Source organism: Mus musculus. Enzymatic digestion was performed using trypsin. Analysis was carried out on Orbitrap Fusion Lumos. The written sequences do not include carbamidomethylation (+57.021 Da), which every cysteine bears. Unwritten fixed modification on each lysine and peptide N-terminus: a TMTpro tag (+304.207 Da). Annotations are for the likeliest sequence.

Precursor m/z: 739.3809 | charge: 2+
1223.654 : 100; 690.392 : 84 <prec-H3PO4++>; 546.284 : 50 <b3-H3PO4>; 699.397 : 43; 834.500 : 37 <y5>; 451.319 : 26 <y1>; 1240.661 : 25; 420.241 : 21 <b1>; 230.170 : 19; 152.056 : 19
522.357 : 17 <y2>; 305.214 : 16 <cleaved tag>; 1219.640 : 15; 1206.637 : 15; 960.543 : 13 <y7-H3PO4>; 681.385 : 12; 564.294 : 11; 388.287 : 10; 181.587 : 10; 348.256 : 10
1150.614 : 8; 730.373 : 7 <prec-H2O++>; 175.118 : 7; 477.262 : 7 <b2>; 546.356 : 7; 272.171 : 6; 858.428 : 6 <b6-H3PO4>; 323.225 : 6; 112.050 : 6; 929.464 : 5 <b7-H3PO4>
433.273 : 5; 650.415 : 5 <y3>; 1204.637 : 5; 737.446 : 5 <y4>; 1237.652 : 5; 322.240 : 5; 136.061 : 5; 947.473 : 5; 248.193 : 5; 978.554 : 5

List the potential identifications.
DGS[Phospho]PSQAK - 99%

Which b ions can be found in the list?
b1 and b2.

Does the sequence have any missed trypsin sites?
No missed cleavages.

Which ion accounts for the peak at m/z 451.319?
At m/z 451.319: y1, corresponding to the last residue (K), charge 1+.